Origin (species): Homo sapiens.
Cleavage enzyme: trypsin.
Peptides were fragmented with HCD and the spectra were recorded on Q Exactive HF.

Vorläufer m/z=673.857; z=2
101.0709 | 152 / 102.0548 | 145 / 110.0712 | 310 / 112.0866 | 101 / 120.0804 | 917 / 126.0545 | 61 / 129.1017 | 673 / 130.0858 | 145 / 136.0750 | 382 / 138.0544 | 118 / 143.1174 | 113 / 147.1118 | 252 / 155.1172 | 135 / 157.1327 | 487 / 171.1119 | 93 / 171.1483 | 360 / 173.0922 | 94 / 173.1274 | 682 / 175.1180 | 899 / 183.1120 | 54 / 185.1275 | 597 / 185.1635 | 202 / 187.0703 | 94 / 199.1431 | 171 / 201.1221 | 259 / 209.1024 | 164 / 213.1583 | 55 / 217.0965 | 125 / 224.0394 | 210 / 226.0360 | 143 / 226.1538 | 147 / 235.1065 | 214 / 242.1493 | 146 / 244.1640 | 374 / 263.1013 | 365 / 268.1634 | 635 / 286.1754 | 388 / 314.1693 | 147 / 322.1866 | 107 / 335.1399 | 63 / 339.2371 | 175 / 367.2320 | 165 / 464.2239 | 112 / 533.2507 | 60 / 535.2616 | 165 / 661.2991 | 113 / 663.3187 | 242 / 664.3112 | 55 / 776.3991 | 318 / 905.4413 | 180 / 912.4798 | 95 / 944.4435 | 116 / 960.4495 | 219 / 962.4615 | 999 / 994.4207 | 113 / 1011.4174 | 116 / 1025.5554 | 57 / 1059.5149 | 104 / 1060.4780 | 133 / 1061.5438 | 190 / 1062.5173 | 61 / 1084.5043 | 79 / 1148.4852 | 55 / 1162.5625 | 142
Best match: ERREIQAWMK
Probability: 90%
PTMs: none
Formula: C58H95N19O16S
Calculated monoisotopic mass: 1345.6925 Da
Intensity explained: 18%
Backbone bonds with an ion: 7 of 9
Species: Homo sapiens
Measured neutral mass: 1345.699 Da
Fragment matches: 101.07 [immonium Q]; 102.05 [a1]; 112.09 [immonium R-NH3]; 129.10 [y1-H2O]; 130.09 [y1-NH3]; 147.11 [y1]; 464.22 [y3]; 535.26 [y4]; 663.32 [y5]; 776.40 [y6]; 905.44 [y7]; 1061.54 [y8]